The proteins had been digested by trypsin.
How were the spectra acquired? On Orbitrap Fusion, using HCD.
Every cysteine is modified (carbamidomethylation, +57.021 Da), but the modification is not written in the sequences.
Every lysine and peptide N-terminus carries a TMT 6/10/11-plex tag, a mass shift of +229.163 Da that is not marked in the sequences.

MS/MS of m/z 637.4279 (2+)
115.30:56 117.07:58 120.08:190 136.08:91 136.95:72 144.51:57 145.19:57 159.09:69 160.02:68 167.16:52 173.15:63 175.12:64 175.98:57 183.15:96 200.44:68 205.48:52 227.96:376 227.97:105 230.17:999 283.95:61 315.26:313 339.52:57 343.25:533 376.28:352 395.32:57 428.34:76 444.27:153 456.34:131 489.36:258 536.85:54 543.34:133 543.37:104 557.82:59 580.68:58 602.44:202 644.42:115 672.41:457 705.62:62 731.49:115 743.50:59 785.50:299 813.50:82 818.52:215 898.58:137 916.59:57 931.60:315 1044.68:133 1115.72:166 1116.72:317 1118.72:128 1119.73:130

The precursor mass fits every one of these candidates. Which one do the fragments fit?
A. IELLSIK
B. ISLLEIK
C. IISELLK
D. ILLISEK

Option C. Count of matched b and y ions: 6 for A, 8 for B, 12 for C and 6 for D.

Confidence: very likely, 95%
Matched peaks: tag ion (230.17), a1 (315.26), b1 (343.25), y1 (376.28), a2 (428.34), b2 (456.34), y2 (489.36), b3 (543.37), y3 (602.44), a4 (644.42), b4 (672.41), y4 (731.49), b5 (785.50), y5 (818.52), b6 (898.58), y6 (931.60)